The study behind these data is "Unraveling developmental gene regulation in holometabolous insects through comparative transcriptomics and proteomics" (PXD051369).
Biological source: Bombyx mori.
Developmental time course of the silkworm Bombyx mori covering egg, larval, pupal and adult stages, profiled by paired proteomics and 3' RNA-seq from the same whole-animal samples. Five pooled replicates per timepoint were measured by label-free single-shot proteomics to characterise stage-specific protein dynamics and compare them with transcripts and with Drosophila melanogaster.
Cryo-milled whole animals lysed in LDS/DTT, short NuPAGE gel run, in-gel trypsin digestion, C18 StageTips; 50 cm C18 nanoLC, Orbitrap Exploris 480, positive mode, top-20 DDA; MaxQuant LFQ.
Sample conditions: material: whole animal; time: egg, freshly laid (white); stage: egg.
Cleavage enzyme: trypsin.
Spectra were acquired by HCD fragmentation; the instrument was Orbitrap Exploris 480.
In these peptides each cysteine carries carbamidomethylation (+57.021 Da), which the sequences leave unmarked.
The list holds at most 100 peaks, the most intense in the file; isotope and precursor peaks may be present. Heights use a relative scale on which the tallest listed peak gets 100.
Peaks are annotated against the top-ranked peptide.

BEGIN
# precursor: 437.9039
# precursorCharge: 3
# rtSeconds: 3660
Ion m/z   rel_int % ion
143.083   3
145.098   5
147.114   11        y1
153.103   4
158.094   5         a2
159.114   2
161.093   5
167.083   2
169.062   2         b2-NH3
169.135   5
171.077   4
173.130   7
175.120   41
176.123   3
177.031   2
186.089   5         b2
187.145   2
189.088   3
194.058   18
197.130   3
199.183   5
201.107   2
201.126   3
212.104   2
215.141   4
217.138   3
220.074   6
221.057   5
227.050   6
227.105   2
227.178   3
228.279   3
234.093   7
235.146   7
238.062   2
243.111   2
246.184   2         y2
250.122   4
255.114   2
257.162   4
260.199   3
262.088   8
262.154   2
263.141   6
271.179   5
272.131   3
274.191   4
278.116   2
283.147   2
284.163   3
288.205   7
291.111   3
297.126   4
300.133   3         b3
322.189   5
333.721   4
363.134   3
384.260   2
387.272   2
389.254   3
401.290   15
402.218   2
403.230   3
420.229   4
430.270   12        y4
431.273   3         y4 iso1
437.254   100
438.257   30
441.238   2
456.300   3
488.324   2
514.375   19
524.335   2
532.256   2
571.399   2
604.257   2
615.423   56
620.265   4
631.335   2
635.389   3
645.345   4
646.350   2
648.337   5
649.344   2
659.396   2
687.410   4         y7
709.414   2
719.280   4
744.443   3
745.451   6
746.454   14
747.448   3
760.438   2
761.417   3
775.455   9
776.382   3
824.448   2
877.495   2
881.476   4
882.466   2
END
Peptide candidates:
1. GQNPEVSGIPSVK: 0.90
PTMs: none
Elemental formula: C56H94N16O20
Monoisotopic mass: 1310.6830 Da
Error: +5.2 ppm
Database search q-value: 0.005
Measured neutral mass: 1310.690 Da
Stretches of unproven order: G1-Q2, P4-V6, S7-I9, P10-S11
Probably mixed in: TSLMNQFVNKK/3 at m/z 437.24, with b2 189.088, y3 389.254, y4 488.324, y5 635.389, y7 877.495